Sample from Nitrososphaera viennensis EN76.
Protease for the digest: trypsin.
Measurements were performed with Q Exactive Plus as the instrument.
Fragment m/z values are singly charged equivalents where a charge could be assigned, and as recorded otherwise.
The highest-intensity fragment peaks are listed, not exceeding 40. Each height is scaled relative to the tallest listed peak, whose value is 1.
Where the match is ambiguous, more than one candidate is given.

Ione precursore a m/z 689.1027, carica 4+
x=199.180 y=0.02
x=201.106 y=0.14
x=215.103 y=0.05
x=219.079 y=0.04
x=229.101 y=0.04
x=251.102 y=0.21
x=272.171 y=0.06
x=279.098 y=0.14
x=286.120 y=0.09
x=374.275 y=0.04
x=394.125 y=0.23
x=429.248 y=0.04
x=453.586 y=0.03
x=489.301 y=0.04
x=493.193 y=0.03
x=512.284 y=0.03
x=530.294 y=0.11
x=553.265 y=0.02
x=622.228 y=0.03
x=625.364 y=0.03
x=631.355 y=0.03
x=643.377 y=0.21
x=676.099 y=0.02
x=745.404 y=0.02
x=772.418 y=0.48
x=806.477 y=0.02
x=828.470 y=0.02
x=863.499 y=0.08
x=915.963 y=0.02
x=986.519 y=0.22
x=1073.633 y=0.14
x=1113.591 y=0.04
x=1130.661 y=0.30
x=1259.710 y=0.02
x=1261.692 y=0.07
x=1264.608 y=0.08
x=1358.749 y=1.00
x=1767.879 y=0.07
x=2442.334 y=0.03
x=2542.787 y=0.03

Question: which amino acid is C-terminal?
K = lysine.

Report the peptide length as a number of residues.
It contains 25 residues.

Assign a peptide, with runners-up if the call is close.
#1 KSNVTLEVDYDMPMGPLGGFLDKVK [99%]

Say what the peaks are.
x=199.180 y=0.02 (none)
x=201.106 y=0.14 (int MP-28)
x=215.103 y=0.05 (int VD)
x=219.079 y=0.04 (none)
x=229.101 y=0.04 (int MP)
x=251.102 y=0.21 (int DY-28)
x=272.171 y=0.06 (none)
x=279.098 y=0.14 (int DY)
x=286.120 y=0.09 (int PMG)
x=374.275 y=0.04 (y3)
x=394.125 y=0.23 (int DYD)
x=429.248 y=0.04 (b4)
x=453.586 y=0.03 (y13^3)
x=489.301 y=0.04 (y4)
x=493.193 y=0.03 (int VDYD)
x=512.284 y=0.03 (b5-18)
x=530.294 y=0.11 (b5)
x=553.265 y=0.02 (none)
x=622.228 y=0.03 (none)
x=625.364 y=0.03 (b6-18)
x=631.355 y=0.03 (y12^2)
x=643.377 y=0.21 (b6)
x=676.099 y=0.02 (none)
x=745.404 y=0.02 (y14^2)
x=772.418 y=0.48 (b7)
x=806.477 y=0.02 (y7)
x=828.470 y=0.02 (none)
x=863.499 y=0.08 (y8)
x=915.963 y=0.02 (none)
x=986.519 y=0.22 (b9)
x=1073.633 y=0.14 (y10)
x=1113.591 y=0.04 (none)
x=1130.661 y=0.30 (y11)
x=1259.710 y=0.02 (none)
x=1261.692 y=0.07 (y12)
x=1264.608 y=0.08 (b11)
x=1358.749 y=1.00 (y13)
x=1767.879 y=0.07 (y16)
x=2442.334 y=0.03 (none)
x=2542.787 y=0.03 (none)